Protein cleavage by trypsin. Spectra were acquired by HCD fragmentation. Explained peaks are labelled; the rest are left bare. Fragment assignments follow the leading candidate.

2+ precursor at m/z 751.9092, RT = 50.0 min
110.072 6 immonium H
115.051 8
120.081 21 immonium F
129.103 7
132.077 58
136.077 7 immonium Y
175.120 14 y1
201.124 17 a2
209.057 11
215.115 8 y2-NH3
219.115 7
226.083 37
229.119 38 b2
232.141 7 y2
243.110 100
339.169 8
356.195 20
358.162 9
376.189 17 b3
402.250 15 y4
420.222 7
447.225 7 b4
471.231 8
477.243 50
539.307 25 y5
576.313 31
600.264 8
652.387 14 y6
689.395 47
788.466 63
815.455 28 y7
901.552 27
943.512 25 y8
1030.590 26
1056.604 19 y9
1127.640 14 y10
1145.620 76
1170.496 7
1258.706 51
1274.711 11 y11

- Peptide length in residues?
  It contains 13 residues.

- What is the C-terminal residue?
  The residue is arginine (R).

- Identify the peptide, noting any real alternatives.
  VEFALQYIHGIGR
Reliability: secure
Likely interfering peptide: NQIDEIVLVGGSTR, charge 2, m/z 750.90; its peaks: b2 243.110, b3 356.195, y4 420.222, y5 477.243, y6 576.313, b5 600.264, y7 689.395, y8 788.466, y9 901.552, y10 1030.590, y11 1145.620, y12 1258.706